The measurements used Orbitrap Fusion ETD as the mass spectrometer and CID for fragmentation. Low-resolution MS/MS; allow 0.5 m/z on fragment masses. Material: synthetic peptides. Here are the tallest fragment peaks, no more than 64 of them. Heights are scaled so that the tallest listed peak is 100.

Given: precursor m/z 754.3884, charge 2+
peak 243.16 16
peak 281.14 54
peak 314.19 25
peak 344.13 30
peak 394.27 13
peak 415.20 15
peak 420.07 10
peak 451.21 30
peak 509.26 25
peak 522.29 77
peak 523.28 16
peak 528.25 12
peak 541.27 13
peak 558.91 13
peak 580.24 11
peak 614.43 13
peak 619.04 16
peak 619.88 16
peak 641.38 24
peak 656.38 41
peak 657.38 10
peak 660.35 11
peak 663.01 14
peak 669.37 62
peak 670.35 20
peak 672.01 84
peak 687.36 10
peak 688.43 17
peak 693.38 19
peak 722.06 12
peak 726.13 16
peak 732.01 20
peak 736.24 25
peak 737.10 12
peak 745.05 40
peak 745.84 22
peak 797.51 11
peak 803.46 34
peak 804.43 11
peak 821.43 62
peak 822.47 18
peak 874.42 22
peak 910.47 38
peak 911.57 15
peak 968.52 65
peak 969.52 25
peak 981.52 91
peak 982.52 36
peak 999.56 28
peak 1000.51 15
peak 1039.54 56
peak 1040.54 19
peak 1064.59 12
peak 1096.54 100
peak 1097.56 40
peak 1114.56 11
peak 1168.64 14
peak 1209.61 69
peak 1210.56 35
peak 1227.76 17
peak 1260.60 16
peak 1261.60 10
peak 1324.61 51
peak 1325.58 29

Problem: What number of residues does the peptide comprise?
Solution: 13 residues long.

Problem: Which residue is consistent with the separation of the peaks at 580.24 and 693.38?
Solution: Difference 113.14, in line with leucine or isoleucine (L/I) (residue mass 113.08).

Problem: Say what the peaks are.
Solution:
m/z 281.14: y2
m/z 394.27: y3
m/z 451.21: b4-H2O
m/z 509.26: y4
m/z 522.29: b5-H2O
m/z 523.28: b5-H2O M+1
m/z 580.24: y5
m/z 614.43: b11++
m/z 641.38: y11++
m/z 669.37: b6-H2O
m/z 670.35: b6-H2O M+1
m/z 672.01: b12++
m/z 687.36: b6
m/z 693.38: y6
m/z 745.05: precursor-H2O++
m/z 797.51: b7-H2O
m/z 821.43: y7
m/z 822.47: y7 M+1
m/z 910.47: b8-H2O
m/z 911.57: b8-H2O M+1
m/z 968.52: y8
m/z 969.52: y8 M+1
m/z 981.52: b9-H2O
m/z 982.52: b9-H2O M+1
m/z 999.56: b9
m/z 1000.51: b9 M+1
m/z 1039.54: y9
m/z 1040.54: y9 M+1
m/z 1096.54: b10-H2O
m/z 1097.56: b10-H2O M+1
m/z 1114.56: b10
m/z 1168.64: y10
m/z 1227.76: b11

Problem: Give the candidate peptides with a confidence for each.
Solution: EPLEAFKLADLDF (0.99)

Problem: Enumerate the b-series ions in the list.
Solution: b6, b9, b10, b11 and b12.